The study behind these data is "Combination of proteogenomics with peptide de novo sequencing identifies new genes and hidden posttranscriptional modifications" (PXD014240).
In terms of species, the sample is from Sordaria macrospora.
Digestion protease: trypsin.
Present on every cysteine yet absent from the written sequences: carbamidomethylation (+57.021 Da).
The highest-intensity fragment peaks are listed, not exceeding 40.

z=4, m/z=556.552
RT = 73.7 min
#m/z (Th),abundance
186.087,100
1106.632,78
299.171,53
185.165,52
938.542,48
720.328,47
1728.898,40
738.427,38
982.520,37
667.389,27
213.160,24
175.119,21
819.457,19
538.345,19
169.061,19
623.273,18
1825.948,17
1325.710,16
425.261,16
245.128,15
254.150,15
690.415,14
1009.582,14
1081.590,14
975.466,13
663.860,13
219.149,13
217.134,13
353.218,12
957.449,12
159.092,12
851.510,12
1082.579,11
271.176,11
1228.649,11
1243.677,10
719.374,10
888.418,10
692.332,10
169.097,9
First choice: ANIVPPAWMHPASLAEIIHR - confident
Molecular formula: C102H159N29O25S
Calculated mass: 2222.1783 Da
Matched intensity: 72%
Bond coverage: 13 of 19
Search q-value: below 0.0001
Protein: DNA replication complex GINS protein PSF2 (SMACR_01027, A0A8S8ZPW2)
Protein positions: 66-85
Species: Sordaria macrospora
Neutral mass: 2222.179 Da
Assignments: Imm-W 159.092, b2-NH3 169.061, int. PA 169.097, y1 175.119, int. IV-CO 185.165, b2 186.087, int. IV 213.160, a3 271.176, b3 299.171, y3 425.261, y4 538.345, int. PAWMH 623.273, y5 667.389, int. PPAWMH 720.328, y6 738.427, y7 851.510, y8 938.542, y9 1009.582, y10 1106.632, y15 1728.898, y16 1825.948